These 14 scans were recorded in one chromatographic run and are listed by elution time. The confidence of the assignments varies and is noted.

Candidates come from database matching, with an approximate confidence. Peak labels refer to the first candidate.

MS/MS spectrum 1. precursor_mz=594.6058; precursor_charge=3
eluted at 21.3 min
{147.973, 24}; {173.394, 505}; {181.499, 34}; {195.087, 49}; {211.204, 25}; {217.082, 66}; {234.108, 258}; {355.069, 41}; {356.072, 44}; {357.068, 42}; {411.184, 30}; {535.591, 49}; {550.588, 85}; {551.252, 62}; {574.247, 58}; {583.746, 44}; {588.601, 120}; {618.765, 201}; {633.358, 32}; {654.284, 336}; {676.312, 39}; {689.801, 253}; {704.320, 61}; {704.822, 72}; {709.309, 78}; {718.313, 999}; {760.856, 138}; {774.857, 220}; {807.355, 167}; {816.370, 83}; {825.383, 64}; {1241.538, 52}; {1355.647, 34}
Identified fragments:
718.31 → b15++
654.28 → b13++
234.11 → y2
689.80 → b14++
774.86 → b16++
618.77 → b12++
807.36 → b8
588.60 → parent-H2O+++
816.37 → b17-H2O++
709.31 → b15-H2O++
217.08 → y2-NH3
825.38 → b17++
574.25 → b11-H2O++
195.09 → b2
First choice: HGPTYGGHPTC(cam)AAAGLTN
Conf.: high, 90%
Modifications: carbamidomethylation on C11
Source protein: L-lysine--8-amino-7-oxononanoate transaminase (bioK2, A0A0D8FS89)
Organism: Ferrimicrobium acidiphilum
Observed mass: 1780.796 Da
Cleavage: one end was not made by the enzyme
Order not shown by the fragments: H1-G2, P3-H8, P9-A12

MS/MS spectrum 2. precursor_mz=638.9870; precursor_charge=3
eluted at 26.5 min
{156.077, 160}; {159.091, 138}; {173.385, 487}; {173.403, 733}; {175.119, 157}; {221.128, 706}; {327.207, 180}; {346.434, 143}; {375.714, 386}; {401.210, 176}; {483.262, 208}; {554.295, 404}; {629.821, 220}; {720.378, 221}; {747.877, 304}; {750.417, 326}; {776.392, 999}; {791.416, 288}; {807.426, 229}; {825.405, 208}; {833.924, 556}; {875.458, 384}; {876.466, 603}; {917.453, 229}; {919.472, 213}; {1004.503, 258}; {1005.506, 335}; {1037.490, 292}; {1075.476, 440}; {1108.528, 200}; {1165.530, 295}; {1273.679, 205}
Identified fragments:
221.13 → a2
833.92 → y19++
554.30 → y5
375.71 → y7++
750.42 → y7
747.88 → y17++
1165.53 → b14
1037.49 → b12
807.43 → y8
483.26 → y4
1108.53 → b13
156.08 → y1
First choice: TFATPHGGGGPGAGPVAVVEH
Conf.: high, 90%
Modifications: none
Source protein: glycine dehydrogenase (aminomethyl-transferring) (gcvPB, A0A0D8FXH1)
Organism: Ferrimicrobium acidiphilum
Observed mass: 1913.939 Da
Cleavage: one end was not made by the enzyme
Order not shown by the fragments: T1-F2, A3-T4, P5-G12, P15-V16, V18-E20

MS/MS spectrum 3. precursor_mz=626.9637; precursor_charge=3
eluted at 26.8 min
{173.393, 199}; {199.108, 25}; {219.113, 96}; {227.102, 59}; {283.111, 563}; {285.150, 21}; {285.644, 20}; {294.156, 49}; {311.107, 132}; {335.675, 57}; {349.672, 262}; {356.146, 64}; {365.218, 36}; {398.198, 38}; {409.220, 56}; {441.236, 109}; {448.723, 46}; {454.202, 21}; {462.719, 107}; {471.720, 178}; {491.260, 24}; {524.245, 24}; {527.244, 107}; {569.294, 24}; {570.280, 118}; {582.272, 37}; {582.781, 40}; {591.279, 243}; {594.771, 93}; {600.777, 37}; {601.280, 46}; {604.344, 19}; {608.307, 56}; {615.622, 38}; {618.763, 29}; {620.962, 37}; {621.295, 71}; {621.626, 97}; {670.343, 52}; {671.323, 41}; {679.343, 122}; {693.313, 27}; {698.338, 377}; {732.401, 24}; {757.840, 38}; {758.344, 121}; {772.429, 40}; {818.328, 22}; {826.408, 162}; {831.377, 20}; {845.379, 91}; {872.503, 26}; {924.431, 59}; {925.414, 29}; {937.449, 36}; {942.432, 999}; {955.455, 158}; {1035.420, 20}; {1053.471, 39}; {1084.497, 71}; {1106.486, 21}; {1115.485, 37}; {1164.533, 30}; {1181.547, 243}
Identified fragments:
698.34 → b5
349.67 → b5++
1181.55 → y10
591.28 → y10++
826.41 → y7
955.46 → y8
679.34 → y6
570.28 → b4
441.24 → b3
462.72 → b7++
527.24 → b8++
621.63 → parent-NH3+++ iso1
219.11 → internal FA
1084.50 → y9
621.30 → parent-NH3+++
356.15 → internal PEE
924.43 → b7
227.10 → internal PE
608.31 → y5
670.34 → a5
601.28 → b9++ iso1
1053.47 → b8
398.20 → b6++
757.84 → b12++
582.27 → y10-H2O++
620.96 → parent-H2O+++
600.78 → b9++
365.22 → y3
937.45 → y8-H2O
1164.53 → y10-NH3
693.31 → b11++
199.11 → internal PE-CO
454.20 → b7-NH3++
831.38 → b13++
285.64 → b4++
First choice: RFHQ(deam)QPEEFANEFAK
Conf.: moderate, 70%
Also possible: RFHQQ(deam)PEEFANEFAK - very low, 25%
The peaks do not settle the modification site.
Source protein: Catalase-peroxidase (katG, A0A0D8FQQ1)
Organism: Ferrimicrobium acidiphilum
Observed mass: 1877.869 Da

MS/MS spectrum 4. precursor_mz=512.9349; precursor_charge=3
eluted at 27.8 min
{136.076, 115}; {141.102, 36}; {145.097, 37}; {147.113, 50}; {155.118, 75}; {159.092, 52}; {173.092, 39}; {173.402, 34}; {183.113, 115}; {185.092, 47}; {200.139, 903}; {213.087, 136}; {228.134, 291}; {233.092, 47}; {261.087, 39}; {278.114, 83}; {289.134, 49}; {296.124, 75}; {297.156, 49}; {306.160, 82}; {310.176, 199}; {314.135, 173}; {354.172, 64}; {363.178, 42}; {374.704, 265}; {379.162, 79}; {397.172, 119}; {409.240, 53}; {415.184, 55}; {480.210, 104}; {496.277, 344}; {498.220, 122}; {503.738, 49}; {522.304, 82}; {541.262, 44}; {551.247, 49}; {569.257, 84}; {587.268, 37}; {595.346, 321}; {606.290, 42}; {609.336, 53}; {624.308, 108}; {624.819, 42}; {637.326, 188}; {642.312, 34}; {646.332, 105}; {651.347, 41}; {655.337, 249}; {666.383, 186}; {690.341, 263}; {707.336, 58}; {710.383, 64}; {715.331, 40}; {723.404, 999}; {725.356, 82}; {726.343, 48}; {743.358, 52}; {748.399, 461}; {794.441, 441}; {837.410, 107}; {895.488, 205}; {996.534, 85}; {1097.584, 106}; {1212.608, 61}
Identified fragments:
723.40 → y7
200.14 → a2
794.44 → y8
496.28 → y4
595.35 → y5
228.13 → b2
655.34 → y13++
895.49 → y9
310.18 → y2
666.38 → y6
314.14 → internal PDT
213.09 → internal PD
136.08 → immonium Y
1097.58 → y11
646.33 → y13-H2O++
996.53 → y10
296.12 → internal PDT-H2O
1212.61 → y12
415.18 → internal PDTT
409.24 → y3
743.36 → b7
147.11 → y1
185.09 → internal PD-CO
541.26 → b5
173.09 → internal TA
587.27 → internal PDTTTA
145.10 → internal TA-CO
642.31 → b6
First choice: NLPDTTTAGAVSVYK
Conf.: very high, 99%
Modifications: none
Source protein: Periplasmic oligopeptide-binding protein (oppA, A0A0D8FXN5)
Organism: Ferrimicrobium acidiphilum
Observed mass: 1535.783 Da
Cleavage: one end was not made by the enzyme
Order not shown by the fragments: N1-L2

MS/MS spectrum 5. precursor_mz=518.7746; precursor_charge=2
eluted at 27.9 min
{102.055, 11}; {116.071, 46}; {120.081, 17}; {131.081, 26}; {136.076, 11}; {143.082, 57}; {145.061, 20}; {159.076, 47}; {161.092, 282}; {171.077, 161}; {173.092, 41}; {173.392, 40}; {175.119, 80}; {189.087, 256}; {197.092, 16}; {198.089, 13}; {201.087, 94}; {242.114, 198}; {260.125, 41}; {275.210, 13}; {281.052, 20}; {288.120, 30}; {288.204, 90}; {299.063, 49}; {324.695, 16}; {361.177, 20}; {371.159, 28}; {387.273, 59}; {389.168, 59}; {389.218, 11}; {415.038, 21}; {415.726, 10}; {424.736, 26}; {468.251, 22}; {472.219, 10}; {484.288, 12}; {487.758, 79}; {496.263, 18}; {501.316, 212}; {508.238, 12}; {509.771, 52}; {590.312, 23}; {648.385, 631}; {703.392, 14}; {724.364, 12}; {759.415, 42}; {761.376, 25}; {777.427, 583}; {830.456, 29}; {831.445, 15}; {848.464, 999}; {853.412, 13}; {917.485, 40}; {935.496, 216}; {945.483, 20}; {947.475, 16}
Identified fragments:
848.46 → y7
648.39 → y5
777.43 → y6
161.09 → a2
189.09 → b2
935.50 → y8
501.32 → y4
242.11 → b3-H2O
171.08 → b2-H2O
201.09 → internal AE
288.20 → y2
175.12 → y1
387.27 → y3
389.17 → b4
509.77 → parent-H2O++
159.08 → internal SA
759.42 → y6-H2O
173.09 → internal AE-CO
260.13 → b3
917.49 → y8-H2O
288.12 → internal SAE
830.46 → y7-H2O
371.16 → b4-H2O
424.74 → y7++
131.08 → internal SA-CO
468.25 → y8++
120.08 → immonium F
324.70 → y5++
831.45 → y7-NH3
484.29 → y4-NH3
389.22 → y6++
102.06 → immonium E
415.73 → y7-H2O++
First choice: TSAEFNVLR
Conf.: very high, 99%
Modifications: none
Observed mass: 1035.535 Da
Cleavage: one end was not made by the enzyme
Order not shown by the fragments: none

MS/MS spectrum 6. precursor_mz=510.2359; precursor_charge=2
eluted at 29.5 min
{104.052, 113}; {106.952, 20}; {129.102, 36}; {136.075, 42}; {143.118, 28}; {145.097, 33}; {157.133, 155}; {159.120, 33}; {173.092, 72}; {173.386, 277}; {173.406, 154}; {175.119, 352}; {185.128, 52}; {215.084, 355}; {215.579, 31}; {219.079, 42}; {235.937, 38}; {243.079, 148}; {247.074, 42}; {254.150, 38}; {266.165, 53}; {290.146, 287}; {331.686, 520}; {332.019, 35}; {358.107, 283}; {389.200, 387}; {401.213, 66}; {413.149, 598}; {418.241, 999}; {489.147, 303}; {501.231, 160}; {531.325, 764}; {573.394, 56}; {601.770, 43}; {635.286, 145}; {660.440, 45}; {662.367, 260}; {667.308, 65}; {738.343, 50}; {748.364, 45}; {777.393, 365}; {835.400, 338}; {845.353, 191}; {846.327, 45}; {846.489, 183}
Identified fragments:
418.24 → y3
531.33 → y4
331.69 → y5++
389.20 → y6++
777.39 → y6
215.08 → a2
175.12 → y1
489.15 → b4
290.15 → y2
358.11 → b3
662.37 → y5
845.35 → b7
501.23 → parent-H2O++
243.08 → b2
104.05 → immonium M
401.21 → y3-NH3
266.17 → y4++
247.07 → internal DM
219.08 → internal DM-CO
First choice: C(pyrocam)VDMIKDR
Conf.: moderate, 75%
Observed mass: 1018.457 Da

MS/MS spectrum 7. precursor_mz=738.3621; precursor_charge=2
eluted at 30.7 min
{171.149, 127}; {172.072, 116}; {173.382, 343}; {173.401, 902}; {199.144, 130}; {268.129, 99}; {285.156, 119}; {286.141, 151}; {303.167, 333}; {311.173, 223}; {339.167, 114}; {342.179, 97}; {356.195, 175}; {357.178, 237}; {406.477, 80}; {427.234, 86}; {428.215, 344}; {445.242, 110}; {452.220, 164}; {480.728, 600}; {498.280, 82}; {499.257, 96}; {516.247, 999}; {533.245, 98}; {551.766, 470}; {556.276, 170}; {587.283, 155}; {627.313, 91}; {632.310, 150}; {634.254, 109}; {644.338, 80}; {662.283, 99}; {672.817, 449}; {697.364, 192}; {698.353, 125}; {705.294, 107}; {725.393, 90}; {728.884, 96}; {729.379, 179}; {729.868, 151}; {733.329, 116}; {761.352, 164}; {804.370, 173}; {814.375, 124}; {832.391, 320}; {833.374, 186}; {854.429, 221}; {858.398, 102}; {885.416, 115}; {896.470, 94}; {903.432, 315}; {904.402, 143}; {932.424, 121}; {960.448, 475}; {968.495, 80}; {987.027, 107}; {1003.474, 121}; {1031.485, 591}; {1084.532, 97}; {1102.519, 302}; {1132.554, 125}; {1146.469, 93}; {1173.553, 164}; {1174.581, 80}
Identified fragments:
1031.49 → b12
960.45 → b11
428.22 → y5-NH3
303.17 → y3
832.39 → b9
903.43 → b10
1102.52 → b13
357.18 → y4-NH3
356.20 → y4-H2O
556.28 → y7-NH3
1173.55 → b14
761.35 → b8
286.14 → y3-NH3
632.31 → b7
199.14 → b2
171.15 → a2
698.35 → y9-NH3
814.38 → b9-H2O
285.16 → y3-H2O
885.42 → b10-H2O
445.24 → y5
499.26 → y6-NH3
627.31 → y8-NH3
644.34 → y8
First choice: VVGSM(ox)AAEAAGAAANGL
Conf.: very high, 99%
Modifications: oxidation on M5
Source protein: NMT1/THI5 like protein (FEAC_16880, A0A0D8FTJ8)
Organism: Ferrimicrobium acidiphilum
Observed mass: 1474.710 Da
Cleavage: one end was not made by the enzyme
Order not shown by the fragments: G3-A7, N15-L17

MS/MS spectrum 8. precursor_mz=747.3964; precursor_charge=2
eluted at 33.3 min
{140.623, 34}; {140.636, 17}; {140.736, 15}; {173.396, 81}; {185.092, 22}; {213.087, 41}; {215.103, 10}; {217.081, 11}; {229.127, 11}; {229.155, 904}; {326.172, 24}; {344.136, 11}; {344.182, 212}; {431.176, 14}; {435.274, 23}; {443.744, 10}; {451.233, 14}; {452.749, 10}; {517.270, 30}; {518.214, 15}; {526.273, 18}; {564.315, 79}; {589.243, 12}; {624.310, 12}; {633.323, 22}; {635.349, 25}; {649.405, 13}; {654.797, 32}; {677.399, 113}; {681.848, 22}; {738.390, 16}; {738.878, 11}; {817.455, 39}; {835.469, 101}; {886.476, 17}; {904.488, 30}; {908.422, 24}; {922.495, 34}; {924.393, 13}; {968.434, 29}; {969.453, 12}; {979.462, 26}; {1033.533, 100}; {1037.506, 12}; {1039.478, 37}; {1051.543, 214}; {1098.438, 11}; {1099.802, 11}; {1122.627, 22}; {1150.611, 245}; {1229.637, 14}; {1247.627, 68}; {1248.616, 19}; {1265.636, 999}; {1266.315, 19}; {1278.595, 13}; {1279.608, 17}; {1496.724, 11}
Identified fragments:
1265.64 → b12
229.16 → y2
1150.61 → b11
1051.54 → b10
344.18 → y3
677.40 → b6
835.47 → b8
1033.53 → b10-H2O
564.32 → b5
1247.63 → b12-H2O
213.09 → internal DP
817.46 → b8-H2O
922.50 → b9
904.49 → b9-H2O
517.27 → b10-H2O++
326.17 → y3-H2O
435.27 → b4
633.32 → b12++
185.09 → internal DP-CO
681.85 → b13++
526.27 → b10++
738.39 → parent-H2O++
431.18 → internal SEVD
451.23 → internal LAHE
649.41 → a6
738.88 → parent-NH3++
217.08 → internal SE
452.75 → b9-H2O++
215.10 → internal VD
First choice: ILAHELASSEVDPL
Conf.: very high, 99%
Modifications: none
Source protein: ATP synthase subunit b (atpF, A0A0D8FWR0)
Organism: Ferrimicrobium acidiphilum
Observed mass: 1492.778 Da
Cleavage: one end was not made by the enzyme
Order not shown by the fragments: I1-H4, A7-S8

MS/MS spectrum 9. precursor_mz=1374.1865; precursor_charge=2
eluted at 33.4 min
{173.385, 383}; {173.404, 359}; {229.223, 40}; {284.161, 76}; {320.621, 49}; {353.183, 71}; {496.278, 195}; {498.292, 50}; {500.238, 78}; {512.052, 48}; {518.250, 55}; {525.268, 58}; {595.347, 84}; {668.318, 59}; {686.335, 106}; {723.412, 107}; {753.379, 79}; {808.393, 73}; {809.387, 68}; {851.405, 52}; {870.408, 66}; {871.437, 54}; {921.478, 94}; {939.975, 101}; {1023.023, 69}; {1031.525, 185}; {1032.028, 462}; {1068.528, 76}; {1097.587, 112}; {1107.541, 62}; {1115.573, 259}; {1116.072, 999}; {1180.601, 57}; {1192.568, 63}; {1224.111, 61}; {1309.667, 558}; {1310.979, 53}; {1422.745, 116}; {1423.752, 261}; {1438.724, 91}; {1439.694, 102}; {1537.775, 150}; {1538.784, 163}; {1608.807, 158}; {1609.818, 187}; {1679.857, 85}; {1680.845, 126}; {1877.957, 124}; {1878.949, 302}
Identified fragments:
1309.67 → y13
1115.57 → y23++
496.28 → y4
1609.82 → y16 iso1
1031.53 → y21++
1538.78 → y15 iso1
1608.81 → y16
1537.78 → y15
1877.96 → y19
1422.75 → y14
1097.59 → y11
723.41 → y7
686.34 → b7
1438.72 → b15
1679.86 → y17
595.35 → y5
500.24 → b5-H2O
284.16 → b3-H2O
1068.53 → b11
353.18 → internal PAPS
1023.02 → y21-NH3++
870.41 → b9
1192.57 → b13-H2O
668.32 → b7-H2O
525.27 → internal PSPTAA
518.25 → b5
First choice: TSLSQ(deam)PAPSPTAAN(deam)LPDTTTAGAVSVYK
Conf.: high, 90%
Modifications: deamidation on Q5 and deamidation on N14
Source protein: Periplasmic oligopeptide-binding protein (oppA, A0A0D8FXN5)
Organism: Ferrimicrobium acidiphilum
Observed mass: 2746.358 Da
Order not shown by the fragments: T1-Q5, P6-A7, P8-S9, P10-T11, P16-D17, T18-A21, G22-A23, S25-K28

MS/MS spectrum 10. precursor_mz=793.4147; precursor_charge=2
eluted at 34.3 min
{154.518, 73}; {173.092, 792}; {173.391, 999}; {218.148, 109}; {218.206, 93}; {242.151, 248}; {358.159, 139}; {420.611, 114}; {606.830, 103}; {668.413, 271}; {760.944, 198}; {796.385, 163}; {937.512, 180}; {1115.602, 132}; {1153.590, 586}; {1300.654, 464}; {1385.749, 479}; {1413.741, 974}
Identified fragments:
1413.74 → b13
173.09 → y2
1153.59 → b11
1385.75 → a13
1300.65 → b12
668.41 → b6
937.51 → b9
First choice: RVLVAEPGDSEFLPG
Conf.: high, 90%
Modifications: none
Source protein: DNA-directed RNA polymerase subunit beta' (rpoC, A0A0D8FX28)
Organism: Ferrimicrobium acidiphilum
Observed mass: 1584.815 Da
Cleavage: one end was not made by the enzyme
Order not shown by the fragments: R1-E6, P7-D9, S10-E11, P14-G15

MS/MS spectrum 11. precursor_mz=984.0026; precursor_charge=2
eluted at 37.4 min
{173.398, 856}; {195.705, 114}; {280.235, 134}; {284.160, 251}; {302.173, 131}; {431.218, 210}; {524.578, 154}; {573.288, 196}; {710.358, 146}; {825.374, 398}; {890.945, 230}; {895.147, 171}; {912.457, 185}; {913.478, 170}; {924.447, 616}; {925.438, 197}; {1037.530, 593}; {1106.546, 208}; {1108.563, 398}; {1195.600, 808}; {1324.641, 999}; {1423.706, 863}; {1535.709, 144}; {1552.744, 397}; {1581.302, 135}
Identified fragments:
1324.64 → y13
1423.71 → y14
1195.60 → y12
924.45 → y9
1037.53 → y10
825.37 → y8
1108.56 → y11
1552.74 → y15
284.16 → b3-H2O
431.22 → internal STLE
573.29 → y6
912.46 → b9-H2O
710.36 → y7
302.17 → b3
First choice: ISTLEVESALVDHPSVAEA
Conf.: very high, 99%
Modifications: none
Source protein: Acetate--CoA ligase (acsA2, A0A0D8FRT3)
Organism: Ferrimicrobium acidiphilum
Observed mass: 1965.991 Da
Cleavage: one end was not made by the enzyme
Order not shown by the fragments: I1-T3, P14-A19

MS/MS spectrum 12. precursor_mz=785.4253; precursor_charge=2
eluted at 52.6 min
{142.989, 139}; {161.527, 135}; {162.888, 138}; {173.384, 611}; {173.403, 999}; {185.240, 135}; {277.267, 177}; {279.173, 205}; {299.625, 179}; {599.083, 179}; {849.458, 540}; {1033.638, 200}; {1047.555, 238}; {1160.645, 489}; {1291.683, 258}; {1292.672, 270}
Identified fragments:
849.46 → b7
1160.65 → b10
1291.68 → b11
1047.56 → b9
279.17 → y2
First choice: KFEIMSIPTLMLF
Conf.: high, 90%
Modifications: none
Source protein: Thioredoxin (trxA2, A0A0D8FT52)
Organism: Ferrimicrobium acidiphilum
Observed mass: 1568.836 Da
Cleavage: one end was not made by the enzyme
Order not shown by the fragments: K1-I7, P8-T9, L12-F13

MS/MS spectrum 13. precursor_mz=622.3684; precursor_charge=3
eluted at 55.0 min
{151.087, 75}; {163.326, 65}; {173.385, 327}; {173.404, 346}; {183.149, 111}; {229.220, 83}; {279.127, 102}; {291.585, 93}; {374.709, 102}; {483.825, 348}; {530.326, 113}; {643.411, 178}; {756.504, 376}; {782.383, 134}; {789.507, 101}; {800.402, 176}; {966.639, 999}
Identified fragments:
966.64 → y8
756.50 → y6
483.83 → y8++
643.41 → y5
800.40 → b8
782.38 → b8-H2O
530.33 → y4
First choice: VVEAGSWAVPIILELIR
Conf.: high, 90%
Modifications: none
Source protein: Arginine--tRNA ligase (argS, A0A0D8FYN6)
Organism: Ferrimicrobium acidiphilum
Observed mass: 1864.083 Da
Cleavage: one end was not made by the enzyme
Order not shown by the fragments: V1-A8, P10-I11, E14-R17

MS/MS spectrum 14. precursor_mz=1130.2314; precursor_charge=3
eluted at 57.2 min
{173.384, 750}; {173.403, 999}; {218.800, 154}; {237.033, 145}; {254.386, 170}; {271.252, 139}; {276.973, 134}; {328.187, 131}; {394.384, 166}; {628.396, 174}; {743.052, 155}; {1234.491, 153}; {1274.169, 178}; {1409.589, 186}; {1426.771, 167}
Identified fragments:
1409.59 → b13
628.40 → y6
1426.77 → y13
328.19 → b3
First choice: DLVDYGC(cam)NVSSAQPTELLSFFAAQFPIAVTK
Conf.: low, 60%
Observed mass: 3387.672 Da

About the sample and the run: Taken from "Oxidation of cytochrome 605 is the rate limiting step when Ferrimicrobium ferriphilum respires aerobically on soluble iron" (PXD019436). Species of origin: Ferrimicrobium acidiphilum DSM 19497. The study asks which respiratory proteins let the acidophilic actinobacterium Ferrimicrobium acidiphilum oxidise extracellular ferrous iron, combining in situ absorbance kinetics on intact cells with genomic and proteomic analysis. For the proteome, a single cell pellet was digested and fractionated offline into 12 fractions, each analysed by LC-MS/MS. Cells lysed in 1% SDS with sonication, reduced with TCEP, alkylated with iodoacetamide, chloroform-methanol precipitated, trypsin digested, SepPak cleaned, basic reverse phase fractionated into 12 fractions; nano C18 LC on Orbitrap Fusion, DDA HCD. Sample conditions: run type: fraction series; strain: DSM 19497; material: cells; fraction: basic reverse phase fraction 07. Digestion of the proteins employed trypsin. Recorded with HCD fragmentation (instrument: Orbitrap Fusion).